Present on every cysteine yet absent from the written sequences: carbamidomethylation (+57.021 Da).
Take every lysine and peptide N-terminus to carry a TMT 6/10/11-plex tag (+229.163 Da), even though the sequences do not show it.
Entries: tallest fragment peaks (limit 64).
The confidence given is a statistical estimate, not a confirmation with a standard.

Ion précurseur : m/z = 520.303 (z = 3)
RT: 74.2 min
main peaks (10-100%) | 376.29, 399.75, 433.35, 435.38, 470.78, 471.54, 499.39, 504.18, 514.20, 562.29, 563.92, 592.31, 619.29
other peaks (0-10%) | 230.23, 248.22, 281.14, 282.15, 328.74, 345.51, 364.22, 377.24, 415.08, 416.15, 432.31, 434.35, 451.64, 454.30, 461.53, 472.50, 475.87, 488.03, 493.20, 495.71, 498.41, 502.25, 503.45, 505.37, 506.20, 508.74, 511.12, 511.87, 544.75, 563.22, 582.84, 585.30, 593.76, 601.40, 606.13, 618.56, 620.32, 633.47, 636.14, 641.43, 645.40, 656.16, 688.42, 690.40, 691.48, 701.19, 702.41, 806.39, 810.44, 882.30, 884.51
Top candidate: AAAAAAAAAAGEGK, firm, 99%
Formula: C61[13C]8H117N17[15N]2O21
Calculated monoisotopic mass: 1557.8881 Da
Bonds covered: 8 of 13
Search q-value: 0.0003
Peaks accounted for: b7++ (364.22); y1+ (376.29); y1+ isotope (377.24); b8++ (399.75); y2+ (433.35); y2+ isotope (434.35); b9++ (435.38); b10++ (470.78); b11++ (499.39); y3+ (562.29); y3+ isotope (563.22); b12++ (563.92); b5+ (585.30); b13++ (592.31); y4+ (619.29); y4+ isotope (620.32); y5+ (690.40); y5+ isotope (691.48)

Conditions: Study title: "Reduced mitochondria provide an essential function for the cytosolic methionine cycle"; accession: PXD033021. Biological source: Paratrimastix pyriformis. Recorded for this sample: material: cells; tmt channels: differential centrifugation subcellular fractions (LOPIT). Proteolysis was carried out with trypsin. Fragmentation was carried out by CID, with Orbitrap Fusion as the instrument. Fragments were measured at unit resolution, so match them within 0.5 m/z.